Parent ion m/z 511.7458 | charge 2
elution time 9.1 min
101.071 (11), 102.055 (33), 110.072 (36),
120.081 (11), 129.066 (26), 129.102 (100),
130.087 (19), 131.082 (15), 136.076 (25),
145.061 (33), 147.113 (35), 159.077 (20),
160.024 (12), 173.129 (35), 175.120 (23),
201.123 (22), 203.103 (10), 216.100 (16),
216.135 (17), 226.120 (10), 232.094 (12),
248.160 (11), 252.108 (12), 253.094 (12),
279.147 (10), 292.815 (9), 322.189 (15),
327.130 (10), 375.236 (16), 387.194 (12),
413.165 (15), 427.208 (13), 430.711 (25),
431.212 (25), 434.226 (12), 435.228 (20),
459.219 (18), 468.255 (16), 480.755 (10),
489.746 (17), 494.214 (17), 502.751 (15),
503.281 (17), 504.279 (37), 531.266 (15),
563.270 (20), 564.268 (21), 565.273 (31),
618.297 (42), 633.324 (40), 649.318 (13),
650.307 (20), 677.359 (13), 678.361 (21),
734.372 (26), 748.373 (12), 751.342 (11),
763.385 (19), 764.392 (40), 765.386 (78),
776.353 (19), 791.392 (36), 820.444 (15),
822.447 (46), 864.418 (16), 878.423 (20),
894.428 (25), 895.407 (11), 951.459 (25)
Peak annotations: y(1)+ at 175.12 | y(3)+ at 375.24 | y(4)+ at 504.28 | y(5)+ at 633.32 | y(6)+ at 734.37 | y(7)+ at 791.39 | y(8)+ at 878.42 | b(2)+ at 145.06 | b(3)+ at 232.09 | y(7)-H2O++ at 387.19 | y(8)-H2O++ at 430.71 | y(9)-H2O++ at 459.22 | Imm-E at 102.06 | y(8)-H2O++ 13C at 431.21
Call: SGSGTEESLR
Estimated confidence: 90%
PTMs: none; Chemical formula: C39H67N13O19; Theoretical neutral mass: 1021.4676 Da; Share of listed intensity explained: 23%; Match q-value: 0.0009; Protein: Glutamine--tRNA ligase (Celly_1323, F0RHA9); Neutral mass: 1021.477 Da

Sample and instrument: The study covers Cellulophaga lytica and Pseudosulfitobacter pseudonitzschiae. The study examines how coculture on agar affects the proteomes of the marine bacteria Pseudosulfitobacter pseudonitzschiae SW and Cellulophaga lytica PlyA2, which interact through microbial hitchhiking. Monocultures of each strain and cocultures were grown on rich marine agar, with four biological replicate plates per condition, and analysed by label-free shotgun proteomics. Recorded for this sample: material: cells from agar colonies; medium: RMAR agar (1.2% agar). Proteins were cut into peptides with trypsin. Mass spectrometer: Orbitrap Exploris 480. Fragmentation method: HCD.